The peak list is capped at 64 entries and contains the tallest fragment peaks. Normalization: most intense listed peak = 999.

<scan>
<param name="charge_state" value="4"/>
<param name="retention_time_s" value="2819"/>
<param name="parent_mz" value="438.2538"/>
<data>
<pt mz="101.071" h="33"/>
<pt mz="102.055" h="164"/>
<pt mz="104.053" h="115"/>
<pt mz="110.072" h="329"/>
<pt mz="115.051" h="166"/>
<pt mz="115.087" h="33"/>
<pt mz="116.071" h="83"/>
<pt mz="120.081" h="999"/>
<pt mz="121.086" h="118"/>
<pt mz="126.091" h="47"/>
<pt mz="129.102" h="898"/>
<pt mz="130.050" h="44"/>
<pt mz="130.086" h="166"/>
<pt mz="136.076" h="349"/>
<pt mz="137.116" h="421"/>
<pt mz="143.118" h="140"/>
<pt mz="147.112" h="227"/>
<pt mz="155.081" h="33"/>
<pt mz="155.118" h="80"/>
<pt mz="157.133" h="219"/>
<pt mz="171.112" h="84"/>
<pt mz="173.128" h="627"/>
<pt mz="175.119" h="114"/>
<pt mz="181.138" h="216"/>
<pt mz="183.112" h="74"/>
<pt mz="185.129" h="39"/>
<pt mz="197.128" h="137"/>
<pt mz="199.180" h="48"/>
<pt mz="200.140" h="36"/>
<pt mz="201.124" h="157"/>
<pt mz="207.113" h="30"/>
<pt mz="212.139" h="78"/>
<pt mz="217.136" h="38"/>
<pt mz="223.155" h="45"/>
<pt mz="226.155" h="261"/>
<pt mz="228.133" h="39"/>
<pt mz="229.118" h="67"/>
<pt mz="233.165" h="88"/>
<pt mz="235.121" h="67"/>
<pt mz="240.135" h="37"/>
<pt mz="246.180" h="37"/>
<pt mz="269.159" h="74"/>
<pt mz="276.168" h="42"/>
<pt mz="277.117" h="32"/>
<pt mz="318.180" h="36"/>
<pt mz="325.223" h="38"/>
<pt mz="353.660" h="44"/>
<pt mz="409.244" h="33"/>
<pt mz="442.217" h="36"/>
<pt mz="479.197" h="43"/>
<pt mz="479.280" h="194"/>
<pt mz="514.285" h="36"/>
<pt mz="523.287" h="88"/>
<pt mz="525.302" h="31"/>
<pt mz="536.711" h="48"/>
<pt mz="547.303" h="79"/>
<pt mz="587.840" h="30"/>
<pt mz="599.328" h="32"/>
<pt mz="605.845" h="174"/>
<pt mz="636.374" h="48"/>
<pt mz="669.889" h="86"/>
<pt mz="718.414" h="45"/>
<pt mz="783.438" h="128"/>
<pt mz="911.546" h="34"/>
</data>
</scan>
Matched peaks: 147.112 = y1, 246.180 = y2, 409.244 = y3, 523.287 = y4, 636.374 = y5, 783.438 = y6, 911.546 = y7, 605.845 = y10++, 669.889 = y11++, 718.414 = y12++, 479.280 = y12+++, 115.051 = b2, 129.102 = y1-H2O, 130.086 = y1-NH3, 547.303 = y9-H2O++, 325.223 = internal-PKV, 525.302 = internal-PKVEA, 102.055 = imm E, 120.081 = imm F, 136.076 = imm Y
Proposed peptides:
1) GGSLPKVEAKFINYVK 0.99
Molecular formula: C82H132N20O22
Mass error: +2.0 ppm
Share of listed intensity explained: 47%
Source protein: Nucleophosmin (NPM1, P06748)
Location: 258-273
Order taken from the database: S3-L4, V7-A9

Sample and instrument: The sample was sourced from Homo sapiens. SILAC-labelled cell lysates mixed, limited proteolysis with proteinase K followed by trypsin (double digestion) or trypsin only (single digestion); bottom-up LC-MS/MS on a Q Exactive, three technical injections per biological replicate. Recorded for this sample: strain: MCF-7; material: cell lysate; method: SILAC, Q Exactive; silac pair: MCF-7 vs MCF-7 control. The proteins had been digested by trypsin. Fragmentation = HCD.